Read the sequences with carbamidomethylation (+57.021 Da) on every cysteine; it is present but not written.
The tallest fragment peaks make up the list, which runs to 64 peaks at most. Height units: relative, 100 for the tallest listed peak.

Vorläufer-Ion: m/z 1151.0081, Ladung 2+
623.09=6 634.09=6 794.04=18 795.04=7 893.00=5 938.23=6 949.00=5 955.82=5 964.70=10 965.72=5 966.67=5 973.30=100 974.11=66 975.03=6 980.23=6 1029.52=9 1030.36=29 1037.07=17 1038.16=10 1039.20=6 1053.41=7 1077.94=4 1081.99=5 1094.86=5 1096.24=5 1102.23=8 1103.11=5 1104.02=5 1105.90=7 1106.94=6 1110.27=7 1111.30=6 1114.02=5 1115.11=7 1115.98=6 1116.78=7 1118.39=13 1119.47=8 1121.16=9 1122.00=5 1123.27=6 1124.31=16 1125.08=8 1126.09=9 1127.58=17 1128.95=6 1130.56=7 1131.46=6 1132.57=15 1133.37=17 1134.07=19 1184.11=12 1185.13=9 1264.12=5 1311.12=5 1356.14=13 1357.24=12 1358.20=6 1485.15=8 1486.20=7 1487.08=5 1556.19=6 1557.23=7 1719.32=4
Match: ELLPEYAEGDFGSVCSWADR [99%]
Formula: C101H145N25O35S; Calculated monoisotopic mass: 2300.0056 Da; Error: -1.7 ppm; Matched intensity: 37%; Bonds covered: 12 of 19; Precursor neutral mass: 2300.002 Da
Ions assigned: 634.09 y5, 794.04 y6, 795.04 y6 isotope, 893.00 y7, 973.30 y17++, 980.23 y8, 1029.52 y18++, 1037.07 y9, 1038.16 y9 isotope, 1184.11 y10, 1185.13 y10 isotope, 1264.12 b11, 1356.14 y12, 1357.24 y12 isotope, 1485.15 y13, 1486.20 y13 isotope, 1556.19 y14, 1719.32 y15

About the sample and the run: Peptides were produced with trypsin as the protease. The technique used to fragment the peptides was CID. Fragment tolerance: 0.5 m/z.